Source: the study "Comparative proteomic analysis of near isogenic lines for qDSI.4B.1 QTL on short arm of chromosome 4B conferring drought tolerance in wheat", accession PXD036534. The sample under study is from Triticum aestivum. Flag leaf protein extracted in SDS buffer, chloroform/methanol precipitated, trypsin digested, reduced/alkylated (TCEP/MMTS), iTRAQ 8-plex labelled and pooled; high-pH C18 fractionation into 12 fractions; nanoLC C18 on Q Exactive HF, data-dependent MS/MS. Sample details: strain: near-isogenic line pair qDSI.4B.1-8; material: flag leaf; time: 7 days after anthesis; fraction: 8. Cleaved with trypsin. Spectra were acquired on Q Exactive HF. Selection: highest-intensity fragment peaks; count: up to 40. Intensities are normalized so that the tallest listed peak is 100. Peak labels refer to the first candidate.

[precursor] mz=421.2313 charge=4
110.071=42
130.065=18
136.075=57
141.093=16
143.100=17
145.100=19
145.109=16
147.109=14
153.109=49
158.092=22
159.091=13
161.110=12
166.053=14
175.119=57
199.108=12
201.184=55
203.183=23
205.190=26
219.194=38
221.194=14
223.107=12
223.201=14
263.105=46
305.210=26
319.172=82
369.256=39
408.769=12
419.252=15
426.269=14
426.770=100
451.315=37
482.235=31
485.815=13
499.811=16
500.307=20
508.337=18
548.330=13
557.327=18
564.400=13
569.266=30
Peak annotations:
- b2^2+, 426.770
- y3, 319.172
- y1, 175.119
- immonium Y, 136.075
- b1^2+, 369.256
- y4, 482.235
- y5, 569.266
- cleaved tag, 305.210
- y1-17, 158.092
- b3^2+, 500.307
- b4^2+, 557.327
Best match: [iTRAQ8plex]-K[iTRAQ8plex]DFNSYGSR
Certainty: 0.99
Mods: an iTRAQ 8-plex tag on the N-terminus and an iTRAQ 8-plex tag on K1
Theoretical neutral mass: 1680.9045 Da
Mass error: -5.0 ppm
Backbone bonds with an ion: 7 of 8
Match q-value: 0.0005
Neutral mass: 1680.896 Da
Order taken from the database: G7-S8